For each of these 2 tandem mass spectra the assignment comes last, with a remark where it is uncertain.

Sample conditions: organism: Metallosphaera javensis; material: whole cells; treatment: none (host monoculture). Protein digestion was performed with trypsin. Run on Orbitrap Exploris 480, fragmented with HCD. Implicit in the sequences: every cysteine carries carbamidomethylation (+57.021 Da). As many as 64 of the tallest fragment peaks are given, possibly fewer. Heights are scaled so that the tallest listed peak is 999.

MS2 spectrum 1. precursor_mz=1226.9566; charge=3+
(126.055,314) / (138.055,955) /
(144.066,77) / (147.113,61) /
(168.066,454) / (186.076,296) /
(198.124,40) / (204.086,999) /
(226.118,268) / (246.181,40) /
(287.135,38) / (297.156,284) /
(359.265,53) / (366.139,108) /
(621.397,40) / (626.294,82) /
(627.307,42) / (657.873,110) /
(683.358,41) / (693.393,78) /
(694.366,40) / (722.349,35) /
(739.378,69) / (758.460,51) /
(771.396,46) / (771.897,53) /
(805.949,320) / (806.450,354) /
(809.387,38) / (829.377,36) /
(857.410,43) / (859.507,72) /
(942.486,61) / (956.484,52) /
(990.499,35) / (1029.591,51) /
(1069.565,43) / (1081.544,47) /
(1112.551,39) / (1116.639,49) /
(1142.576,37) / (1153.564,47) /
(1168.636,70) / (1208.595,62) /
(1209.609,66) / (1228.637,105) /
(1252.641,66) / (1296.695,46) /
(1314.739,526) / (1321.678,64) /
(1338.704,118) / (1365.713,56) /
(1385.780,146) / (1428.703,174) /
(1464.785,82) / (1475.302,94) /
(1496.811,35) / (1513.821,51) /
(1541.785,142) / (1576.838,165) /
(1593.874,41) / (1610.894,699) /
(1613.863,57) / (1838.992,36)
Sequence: no reliable match

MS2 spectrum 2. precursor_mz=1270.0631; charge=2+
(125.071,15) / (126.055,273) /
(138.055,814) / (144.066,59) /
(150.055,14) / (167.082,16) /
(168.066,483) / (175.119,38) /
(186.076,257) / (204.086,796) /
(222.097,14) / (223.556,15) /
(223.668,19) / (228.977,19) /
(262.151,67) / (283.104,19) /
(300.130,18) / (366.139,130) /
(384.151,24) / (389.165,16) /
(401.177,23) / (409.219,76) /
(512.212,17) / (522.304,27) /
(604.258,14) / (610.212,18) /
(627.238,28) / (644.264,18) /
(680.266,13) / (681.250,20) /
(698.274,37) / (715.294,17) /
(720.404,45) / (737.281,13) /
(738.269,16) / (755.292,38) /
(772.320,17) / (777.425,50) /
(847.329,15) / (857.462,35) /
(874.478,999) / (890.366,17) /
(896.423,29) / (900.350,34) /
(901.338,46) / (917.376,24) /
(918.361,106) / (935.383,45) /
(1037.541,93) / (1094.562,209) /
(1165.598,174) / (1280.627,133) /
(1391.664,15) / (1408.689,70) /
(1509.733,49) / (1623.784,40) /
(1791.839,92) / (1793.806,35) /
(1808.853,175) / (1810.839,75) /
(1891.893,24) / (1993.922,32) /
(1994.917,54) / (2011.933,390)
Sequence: AN(HexNAc2Hex2)NTQDAGYPGPTLFSR
Confidence in the match: good
Residues the ladder does not order: A1-N2, P12-T13
Labelled peaks: oxonium HexNAc fragment 138.055 | oxonium HexNAc fragment 144.066 | oxonium HexNAc-2H2O 168.066 | y1 175.119 | oxonium HexNAc-H2O 186.076 | oxonium HexNAc 204.086 | y2 262.151 | b3-NH3 283.104 | b3 300.130 | oxonium HexHexNAc 366.139 | b4-NH3 384.151 | b4 401.177 | y3 409.219 | b5-NH3 512.212 | y4 522.304 | b6-NH3 627.238 | b6 644.264 | b7-NH3 698.274 | b7 715.294 | y6 720.404 | b8-NH3 755.292 | b8 772.320 | y7 777.425 | y8 874.478 | b9-H2O 917.376 | b9-NH3 918.361 | b9 935.383 | y9 1037.541 | y10 1094.562 | y11 1165.598 | y12 1280.627 | y13-NH3 1391.664 | y13 1408.689 | y14 1509.733 | y15 1623.784 | Y0 1808.853 | Y1 2011.933